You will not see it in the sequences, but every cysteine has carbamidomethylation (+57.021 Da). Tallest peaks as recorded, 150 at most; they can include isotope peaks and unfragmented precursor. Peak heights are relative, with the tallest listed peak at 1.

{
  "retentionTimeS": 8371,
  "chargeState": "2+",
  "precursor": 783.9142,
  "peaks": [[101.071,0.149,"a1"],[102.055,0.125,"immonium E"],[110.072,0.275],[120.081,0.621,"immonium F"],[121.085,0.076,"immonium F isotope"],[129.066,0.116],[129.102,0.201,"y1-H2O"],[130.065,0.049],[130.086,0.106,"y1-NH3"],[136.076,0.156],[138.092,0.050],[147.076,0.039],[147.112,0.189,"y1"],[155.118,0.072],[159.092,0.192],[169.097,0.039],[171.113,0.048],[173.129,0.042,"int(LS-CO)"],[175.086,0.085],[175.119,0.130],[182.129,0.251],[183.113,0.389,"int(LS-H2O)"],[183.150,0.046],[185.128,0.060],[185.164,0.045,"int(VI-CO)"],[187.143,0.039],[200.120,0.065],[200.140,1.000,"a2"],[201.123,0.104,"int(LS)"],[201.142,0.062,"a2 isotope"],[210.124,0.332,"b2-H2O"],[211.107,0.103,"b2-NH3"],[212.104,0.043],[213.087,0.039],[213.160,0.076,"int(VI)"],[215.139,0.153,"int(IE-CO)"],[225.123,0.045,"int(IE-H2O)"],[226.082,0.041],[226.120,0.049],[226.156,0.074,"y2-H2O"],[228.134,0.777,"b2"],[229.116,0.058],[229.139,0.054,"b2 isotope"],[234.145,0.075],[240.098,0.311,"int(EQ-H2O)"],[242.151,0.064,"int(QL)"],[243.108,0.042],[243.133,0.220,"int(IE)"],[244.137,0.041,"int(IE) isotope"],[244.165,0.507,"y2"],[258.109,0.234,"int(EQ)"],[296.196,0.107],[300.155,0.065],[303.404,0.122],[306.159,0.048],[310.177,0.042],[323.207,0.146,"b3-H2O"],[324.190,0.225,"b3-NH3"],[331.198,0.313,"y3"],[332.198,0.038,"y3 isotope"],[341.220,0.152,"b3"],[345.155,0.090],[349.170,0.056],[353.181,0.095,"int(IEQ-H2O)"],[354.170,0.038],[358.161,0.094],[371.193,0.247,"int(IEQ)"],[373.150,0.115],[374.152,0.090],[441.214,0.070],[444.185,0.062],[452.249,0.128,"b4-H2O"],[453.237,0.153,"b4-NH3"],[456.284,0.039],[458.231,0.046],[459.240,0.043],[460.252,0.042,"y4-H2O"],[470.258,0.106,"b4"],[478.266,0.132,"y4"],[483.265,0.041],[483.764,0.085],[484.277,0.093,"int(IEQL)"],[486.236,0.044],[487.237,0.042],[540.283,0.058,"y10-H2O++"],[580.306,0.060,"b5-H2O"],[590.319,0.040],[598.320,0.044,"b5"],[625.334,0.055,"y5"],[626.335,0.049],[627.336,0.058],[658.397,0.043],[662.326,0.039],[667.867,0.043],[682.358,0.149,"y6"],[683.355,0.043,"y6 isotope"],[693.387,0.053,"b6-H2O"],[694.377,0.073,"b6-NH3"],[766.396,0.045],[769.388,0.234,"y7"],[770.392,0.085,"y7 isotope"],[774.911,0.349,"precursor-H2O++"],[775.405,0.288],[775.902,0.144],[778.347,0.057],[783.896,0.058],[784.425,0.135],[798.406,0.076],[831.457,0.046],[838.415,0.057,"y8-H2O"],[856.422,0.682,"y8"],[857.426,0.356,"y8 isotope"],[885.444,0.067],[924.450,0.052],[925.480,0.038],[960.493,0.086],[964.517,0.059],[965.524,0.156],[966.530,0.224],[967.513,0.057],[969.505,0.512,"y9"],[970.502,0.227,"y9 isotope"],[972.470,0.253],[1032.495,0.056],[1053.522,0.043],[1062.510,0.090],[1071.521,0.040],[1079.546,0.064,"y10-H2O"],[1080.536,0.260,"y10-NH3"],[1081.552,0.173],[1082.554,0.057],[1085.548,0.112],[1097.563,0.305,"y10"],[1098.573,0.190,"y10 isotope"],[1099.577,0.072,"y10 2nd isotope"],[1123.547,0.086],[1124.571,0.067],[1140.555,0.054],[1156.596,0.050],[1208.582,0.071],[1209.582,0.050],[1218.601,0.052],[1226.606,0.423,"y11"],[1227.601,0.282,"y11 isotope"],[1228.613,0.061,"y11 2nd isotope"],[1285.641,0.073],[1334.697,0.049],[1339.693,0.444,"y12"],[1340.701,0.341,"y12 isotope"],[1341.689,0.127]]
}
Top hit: QVIEQLSSGFFSPK
Posterior probability: 0.99
PTMs: none
Elemental formula: C72H111N17O22
Intensity explained: 67%
Cleavages seen: 12 of 13
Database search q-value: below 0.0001
Protein match: Glycogen phosphorylase, muscle form (PYGM, P11217)
Residues: 741-754

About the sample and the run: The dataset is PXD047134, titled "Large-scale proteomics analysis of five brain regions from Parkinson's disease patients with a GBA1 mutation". The biological source of the sample is Homo sapiens. The sample: material: brain tissue; clinical group: idiopathic Parkinson's disease. The protease here was trypsin. The instrument was Q Exactive HF, and the fragmentation method was HCD.